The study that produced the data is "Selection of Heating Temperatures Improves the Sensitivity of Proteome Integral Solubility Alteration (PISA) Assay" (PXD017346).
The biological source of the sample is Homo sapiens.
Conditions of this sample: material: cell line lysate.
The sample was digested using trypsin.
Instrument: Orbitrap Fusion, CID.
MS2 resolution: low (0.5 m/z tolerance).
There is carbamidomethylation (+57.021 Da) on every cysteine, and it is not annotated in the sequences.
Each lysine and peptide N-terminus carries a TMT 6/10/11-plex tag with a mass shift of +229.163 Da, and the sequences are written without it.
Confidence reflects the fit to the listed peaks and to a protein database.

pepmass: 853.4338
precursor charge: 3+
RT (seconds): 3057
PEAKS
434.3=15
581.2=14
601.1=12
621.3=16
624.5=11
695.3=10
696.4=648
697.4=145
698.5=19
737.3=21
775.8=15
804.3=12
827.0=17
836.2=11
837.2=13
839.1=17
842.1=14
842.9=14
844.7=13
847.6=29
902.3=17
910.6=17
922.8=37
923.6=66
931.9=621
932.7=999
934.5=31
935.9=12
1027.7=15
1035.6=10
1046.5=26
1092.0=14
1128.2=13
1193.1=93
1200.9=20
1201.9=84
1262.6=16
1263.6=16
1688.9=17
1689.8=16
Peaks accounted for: 696.4 = b4 | 697.4 = b4+i | 847.6 = parent-18(3+) | 922.8 = y15-18(2+) | 931.9 = y15(2+) | 934.5 = y7 | 1193.1 = b18(2+)
Sequence: GFFDPNTHENLTYLQLLER with a sodium ion in place of a proton (+21.982 Da) (unlocalised), very likely
Measured neutral mass: 2557.280 Da